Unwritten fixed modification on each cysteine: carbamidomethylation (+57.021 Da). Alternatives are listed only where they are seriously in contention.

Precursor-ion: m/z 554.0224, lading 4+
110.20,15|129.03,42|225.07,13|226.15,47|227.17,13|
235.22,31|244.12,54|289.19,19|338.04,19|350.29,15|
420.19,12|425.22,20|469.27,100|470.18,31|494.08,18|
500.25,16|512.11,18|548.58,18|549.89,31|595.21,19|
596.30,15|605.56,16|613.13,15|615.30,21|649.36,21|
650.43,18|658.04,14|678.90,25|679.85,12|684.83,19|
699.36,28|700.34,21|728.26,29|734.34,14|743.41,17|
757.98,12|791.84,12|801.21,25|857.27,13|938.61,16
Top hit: HSISSTDEGNKAASETEPKPK
Match probability: 0.99
Modified residues: none
Formula: C91H149N27O37
Monoisotopic mass: 2212.0608 Da
Intensity explained: 67%
Bonds covered: 10 of 20
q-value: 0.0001
Species: Drosophila melanogaster
Precursor neutral mass: 2212.060 Da
Order taken from the database: H1-S2, G9-E15, T16-E17, P18-K19, P20-K21
Peak labels:
mz,ion
244.12,y2
469.27,y4
235.22,y4^2
699.36,y6
350.29,y6^2
678.90,y13^2
743.41,y14^2
801.21,y15^2
938.61,y18^2
225.07,b2
338.04,b3
425.22,b4
512.11,b5
613.13,b6
728.26,b7
857.27,b8
757.98,b15^2
129.03,y1-H2O
226.15,y2-H2O
734.34,y14-H2O^2
791.84,y15-H2O^2
595.21,b6-H2O
470.18,y4+i

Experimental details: The study covers Drosophila melanogaster and Homo sapiens. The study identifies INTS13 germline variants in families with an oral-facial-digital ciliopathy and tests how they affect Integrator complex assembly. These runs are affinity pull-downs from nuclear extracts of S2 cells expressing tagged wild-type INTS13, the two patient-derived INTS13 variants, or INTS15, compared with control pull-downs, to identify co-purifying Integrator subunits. Sample details: strain: S2. Digestion was done with trypsin. The mass spectrometer used for acquisition was Orbitrap Fusion. Fragment m/z values are accurate only to about 0.5.